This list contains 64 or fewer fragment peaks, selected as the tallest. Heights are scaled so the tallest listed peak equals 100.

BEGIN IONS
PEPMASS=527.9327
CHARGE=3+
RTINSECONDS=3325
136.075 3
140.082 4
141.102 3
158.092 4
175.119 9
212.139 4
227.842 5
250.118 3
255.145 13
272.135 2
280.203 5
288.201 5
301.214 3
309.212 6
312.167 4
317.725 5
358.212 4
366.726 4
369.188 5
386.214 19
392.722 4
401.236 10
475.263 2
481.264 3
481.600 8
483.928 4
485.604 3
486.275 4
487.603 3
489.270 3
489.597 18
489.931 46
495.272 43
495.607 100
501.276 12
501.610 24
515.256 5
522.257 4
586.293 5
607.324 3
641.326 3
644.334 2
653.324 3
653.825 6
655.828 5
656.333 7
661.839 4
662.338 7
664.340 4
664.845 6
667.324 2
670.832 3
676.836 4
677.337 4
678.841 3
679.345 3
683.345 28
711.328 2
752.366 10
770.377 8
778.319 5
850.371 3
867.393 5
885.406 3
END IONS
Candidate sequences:
#1 [+304.2071]-RRDS[+79.9663]PAEGGPR: 99%
Modified residues: a TMTpro tag on the N-terminus and phosphorylation on S4
Calculated mass: 1580.7745 Da
Intensity explained: 33%
Bond coverage: 7 of 10
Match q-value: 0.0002
Protein: Putative E3 ubiquitin-protein ligase UNKL (UNKL, Q9H9P5)
Protein positions: 341-351
Residues the ladder does not order: R1-R2, G8-P10
What each peak is: 495.272 precursor-H3PO4+++; 683.345 y7; 386.214 y4; 255.145 y2-NH3; 401.236 b4-H3PO4++; 752.366 y8-H3PO4; 175.119 y1; 309.212 b2++; 369.188 y4-NH3; 515.256 y5; 867.393 y9-H3PO4; 586.293 y6; 312.167 y3-NH3; 366.726 b3++; 358.212 b3-NH3++; 158.092 y1-NH3; 522.257 precursor-NH3+++

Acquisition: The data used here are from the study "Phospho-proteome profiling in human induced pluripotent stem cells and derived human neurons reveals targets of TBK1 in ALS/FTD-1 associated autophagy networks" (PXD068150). Organism(s): Homo sapiens. Conditions of this sample: method: TMTpro 18-plex, Orbitrap HCD MS2. The protease used was trypsin. Frag. method: HCD.